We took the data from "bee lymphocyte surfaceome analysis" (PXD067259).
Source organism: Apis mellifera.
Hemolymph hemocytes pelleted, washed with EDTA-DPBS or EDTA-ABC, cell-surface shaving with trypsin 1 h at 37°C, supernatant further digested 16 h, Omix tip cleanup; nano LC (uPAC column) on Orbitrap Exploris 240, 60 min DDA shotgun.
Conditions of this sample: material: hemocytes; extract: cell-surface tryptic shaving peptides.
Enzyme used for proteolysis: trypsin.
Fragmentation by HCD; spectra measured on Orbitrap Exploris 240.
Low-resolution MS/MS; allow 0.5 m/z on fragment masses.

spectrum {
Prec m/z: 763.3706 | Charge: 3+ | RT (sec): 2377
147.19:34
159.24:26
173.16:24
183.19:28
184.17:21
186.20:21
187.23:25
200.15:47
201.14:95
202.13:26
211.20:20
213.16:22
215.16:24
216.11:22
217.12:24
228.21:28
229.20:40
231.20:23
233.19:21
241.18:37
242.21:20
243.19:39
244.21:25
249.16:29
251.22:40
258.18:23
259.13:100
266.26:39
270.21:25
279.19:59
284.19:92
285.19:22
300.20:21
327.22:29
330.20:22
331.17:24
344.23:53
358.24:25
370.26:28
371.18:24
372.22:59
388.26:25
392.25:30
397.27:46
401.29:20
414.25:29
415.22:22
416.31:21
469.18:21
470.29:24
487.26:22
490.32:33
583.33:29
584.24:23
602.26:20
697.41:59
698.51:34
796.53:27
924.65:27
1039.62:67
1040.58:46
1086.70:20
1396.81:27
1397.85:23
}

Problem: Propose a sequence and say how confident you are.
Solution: {"GSNLYDIEGSNVDQVNWLHK": 0.98}

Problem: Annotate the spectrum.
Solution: y1 147.19 | Imm-W 159.24 | a3 231.20 | b3-H2O 241.18 | b3 259.13 | y2-H2O 266.26 | y2 284.19 | a4 344.23 | b4 372.22 | y3 397.27 | y4 583.33 | y5 697.41 | y5 isotope 698.51 | y6 or b15^2+ 796.53 | y7 924.65 | y8 1039.62 | y8 isotope 1040.58 | y12 1396.81 | y12 isotope 1397.85

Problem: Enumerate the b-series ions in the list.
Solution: b3 and b4.